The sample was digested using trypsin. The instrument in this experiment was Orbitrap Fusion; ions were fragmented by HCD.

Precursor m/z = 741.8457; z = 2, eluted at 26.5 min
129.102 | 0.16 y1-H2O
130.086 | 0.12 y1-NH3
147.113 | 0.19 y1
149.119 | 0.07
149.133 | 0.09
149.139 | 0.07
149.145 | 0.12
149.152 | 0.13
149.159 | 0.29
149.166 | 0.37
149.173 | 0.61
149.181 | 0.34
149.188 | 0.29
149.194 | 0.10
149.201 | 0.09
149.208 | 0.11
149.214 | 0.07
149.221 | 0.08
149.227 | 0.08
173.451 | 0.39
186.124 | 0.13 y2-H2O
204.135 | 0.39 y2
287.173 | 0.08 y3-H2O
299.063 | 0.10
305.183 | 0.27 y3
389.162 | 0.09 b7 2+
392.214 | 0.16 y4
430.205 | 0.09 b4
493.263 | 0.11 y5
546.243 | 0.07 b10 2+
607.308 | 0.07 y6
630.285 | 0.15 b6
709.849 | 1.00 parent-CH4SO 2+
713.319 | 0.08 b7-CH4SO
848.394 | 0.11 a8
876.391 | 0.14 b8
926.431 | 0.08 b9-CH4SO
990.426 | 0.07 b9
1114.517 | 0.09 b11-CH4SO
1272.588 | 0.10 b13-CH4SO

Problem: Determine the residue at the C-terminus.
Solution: Lysine (K).

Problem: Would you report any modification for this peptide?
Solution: Yes, list oxidation on M7.

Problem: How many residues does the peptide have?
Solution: The peptide is 14 residues long.

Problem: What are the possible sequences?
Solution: SADRAEM[+15.9949]VNTSTGK (high)

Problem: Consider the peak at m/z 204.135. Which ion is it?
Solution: Peak at m/z 204.135, assigned y2: the last 2 residues (GK), charge 1+.

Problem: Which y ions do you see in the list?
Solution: y1, y2, y3, y4, y5 and y6.

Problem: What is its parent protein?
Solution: Fusobacterium outer membrane protein family (HMPREF0397_1154, D5RD69), residues 381 to 394.

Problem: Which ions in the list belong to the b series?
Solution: b4, b6, b7, b8, b9 and b10.